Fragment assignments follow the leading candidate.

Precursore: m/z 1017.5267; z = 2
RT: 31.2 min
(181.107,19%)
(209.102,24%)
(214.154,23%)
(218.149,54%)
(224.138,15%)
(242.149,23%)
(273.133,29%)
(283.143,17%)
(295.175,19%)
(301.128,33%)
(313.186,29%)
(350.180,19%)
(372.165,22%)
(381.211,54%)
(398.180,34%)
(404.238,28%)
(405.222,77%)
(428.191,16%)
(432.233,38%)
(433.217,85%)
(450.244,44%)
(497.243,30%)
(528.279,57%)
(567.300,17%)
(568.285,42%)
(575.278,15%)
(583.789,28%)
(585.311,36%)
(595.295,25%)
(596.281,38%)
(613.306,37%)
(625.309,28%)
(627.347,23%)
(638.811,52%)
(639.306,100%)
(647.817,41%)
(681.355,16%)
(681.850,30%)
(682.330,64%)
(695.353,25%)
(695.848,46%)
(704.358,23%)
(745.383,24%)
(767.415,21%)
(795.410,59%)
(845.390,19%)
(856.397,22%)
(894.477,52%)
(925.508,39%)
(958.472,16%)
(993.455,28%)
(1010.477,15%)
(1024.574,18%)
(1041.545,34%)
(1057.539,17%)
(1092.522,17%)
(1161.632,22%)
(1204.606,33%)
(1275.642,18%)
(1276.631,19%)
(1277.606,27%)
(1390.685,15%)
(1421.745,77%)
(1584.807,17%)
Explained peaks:
218.15  y2
381.21  y3
528.28  y4
627.35  y5
925.51  y8
1024.57  y9
1161.63  y10
1421.75  y12
1584.81  y13
242.15  b2
313.19  b3
450.24  b4
613.31  b5
1010.48  b8
583.79  b10 2+
647.82  b11 2+
704.36  b12 2+
224.14  b2-H2O
295.18  b3-H2O
432.23  b4-H2O
433.22  b4-NH3
595.30  b5-H2O
596.28  b5-NH3
856.40  b7-NH3
993.46  b8-NH3
1092.52  b9-NH3
575.28  b10-NH3 2+
1277.61  b11-NH3
638.81  b11-H2O 2+
639.31  b11-NH3 2+
1390.69  b12-NH3
695.35  b12-H2O 2+
695.85  b12-NH3 2+
745.38  b13-NH3 2+
214.15  a2
585.31  a5
181.11  int. AH-CO
209.10  int. AH
273.13  int. HY-CO
301.13  int. HY
372.17  int. AHY
398.18  int. HYP
682.33  int. PYHVGQ
Proposed sequence: QLAHYPYHVGQIVFYAK, probability 99%
Formula: C99H140N24O23 | Mass error: -6.6 ppm | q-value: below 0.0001 | From protein: DUF1572 domain-containing protein (Fjoh_2482, A5FH04) | Taxon: Flavobacterium johnsoniae | Measured neutral mass: 2033.039 Da

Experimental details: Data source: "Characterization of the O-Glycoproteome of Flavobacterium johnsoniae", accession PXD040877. The sample originates from Flavobacterium johnsoniae UW101. Sample conditions: strain: UW101; material: soluble fraction; extract: SDS-PAGE gel bands, trypsin digest. Digestion enzyme: trypsin. The peptides were measured on Orbitrap Fusion Lumos.